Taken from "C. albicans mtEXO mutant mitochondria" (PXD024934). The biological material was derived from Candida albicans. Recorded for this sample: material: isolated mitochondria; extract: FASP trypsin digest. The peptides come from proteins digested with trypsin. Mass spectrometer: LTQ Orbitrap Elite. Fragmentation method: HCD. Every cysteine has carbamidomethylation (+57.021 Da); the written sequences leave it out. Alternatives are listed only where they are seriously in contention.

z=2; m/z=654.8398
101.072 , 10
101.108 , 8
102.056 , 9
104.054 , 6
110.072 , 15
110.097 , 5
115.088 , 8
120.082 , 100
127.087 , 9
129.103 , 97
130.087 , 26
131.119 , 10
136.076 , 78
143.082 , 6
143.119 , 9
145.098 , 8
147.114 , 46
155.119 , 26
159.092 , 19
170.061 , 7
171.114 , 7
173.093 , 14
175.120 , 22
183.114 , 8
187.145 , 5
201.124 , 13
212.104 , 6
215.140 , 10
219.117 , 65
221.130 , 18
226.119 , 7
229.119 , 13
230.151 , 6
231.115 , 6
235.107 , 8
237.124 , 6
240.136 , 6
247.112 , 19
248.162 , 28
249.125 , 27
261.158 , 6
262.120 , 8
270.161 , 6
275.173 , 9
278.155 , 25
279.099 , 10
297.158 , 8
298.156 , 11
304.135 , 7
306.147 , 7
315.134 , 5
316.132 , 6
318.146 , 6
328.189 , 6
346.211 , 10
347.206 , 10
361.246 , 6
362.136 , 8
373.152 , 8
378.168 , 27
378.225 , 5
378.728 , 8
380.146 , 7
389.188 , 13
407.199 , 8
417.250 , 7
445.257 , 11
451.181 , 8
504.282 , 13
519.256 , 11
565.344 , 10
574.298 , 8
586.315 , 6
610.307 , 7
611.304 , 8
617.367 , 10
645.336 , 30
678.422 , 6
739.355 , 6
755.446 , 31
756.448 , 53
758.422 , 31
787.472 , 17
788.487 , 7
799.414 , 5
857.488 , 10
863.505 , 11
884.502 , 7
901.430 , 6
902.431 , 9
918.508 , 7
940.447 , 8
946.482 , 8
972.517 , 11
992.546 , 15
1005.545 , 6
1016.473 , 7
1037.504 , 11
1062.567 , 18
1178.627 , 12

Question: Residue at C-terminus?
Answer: Lysine [K].

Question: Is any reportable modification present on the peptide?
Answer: Yes. Mods: oxidation on M1.

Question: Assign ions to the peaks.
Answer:
m/z 147.114: y1 +K
m/z 275.173: y3 +GA
m/z 346.211: y4 +A
m/z 417.250: y5 +A
m/z 504.282: y6 +S
m/z 617.367: y7 +L
m/z 787.472: y9 +GL
m/z 918.508: y10 +M
m/z 1005.545: y11 +S
m/z 1062.567: y12 +G
m/z 247.112: b2 +M[+15.9949]V
m/z 304.135: b3 +G
m/z 129.103: y1-H2O
m/z 130.087: y1-NH3
m/z 201.124: y2-NH3
m/z 183.114: b2-CH4SO
m/z 240.136: b3-CH4SO
m/z 373.152: b4-H2O
m/z 219.117: a2
m/z 389.188: int. SMGL
m/z 101.108: immonium K
m/z 104.054: immonium M

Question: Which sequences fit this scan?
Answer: M[+15.9949]VGSMGLLSAAGAK (0.99)

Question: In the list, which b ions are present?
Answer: b2 and b3.

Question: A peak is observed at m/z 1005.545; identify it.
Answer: The peak at m/z 1005.545 is assigned to y11, which represents the last 11 residues (SMGLLSAAGAK), charge 1+.